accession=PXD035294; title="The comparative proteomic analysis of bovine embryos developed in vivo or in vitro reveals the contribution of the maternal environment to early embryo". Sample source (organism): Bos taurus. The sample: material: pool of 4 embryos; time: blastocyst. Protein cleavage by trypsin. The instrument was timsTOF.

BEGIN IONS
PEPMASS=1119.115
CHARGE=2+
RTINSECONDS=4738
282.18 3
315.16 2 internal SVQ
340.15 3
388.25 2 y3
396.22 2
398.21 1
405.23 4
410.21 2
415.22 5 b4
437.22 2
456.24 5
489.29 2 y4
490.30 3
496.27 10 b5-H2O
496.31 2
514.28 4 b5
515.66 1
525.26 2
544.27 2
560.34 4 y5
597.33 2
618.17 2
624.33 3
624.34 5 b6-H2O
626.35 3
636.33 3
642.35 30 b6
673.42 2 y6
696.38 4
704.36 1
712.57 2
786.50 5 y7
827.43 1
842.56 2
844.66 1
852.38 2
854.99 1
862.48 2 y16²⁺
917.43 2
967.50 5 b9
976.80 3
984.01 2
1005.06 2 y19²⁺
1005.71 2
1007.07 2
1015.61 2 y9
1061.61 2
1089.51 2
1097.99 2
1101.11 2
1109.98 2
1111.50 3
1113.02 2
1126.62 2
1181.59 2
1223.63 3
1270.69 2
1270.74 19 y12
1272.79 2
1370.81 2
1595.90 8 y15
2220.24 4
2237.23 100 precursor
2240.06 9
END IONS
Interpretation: VEVSVQPEVPASTQLLATIQK 99%
PTMs: none | Backbone bonds with an ion: 11 of 20 | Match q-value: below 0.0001 | Protein's organism: Bos taurus | Measured neutral mass: 2236.215 Da | Order not shown by the fragments: V1-E2, V3-S4, P7-V9, P10-S12, T13-Q14, I19-K21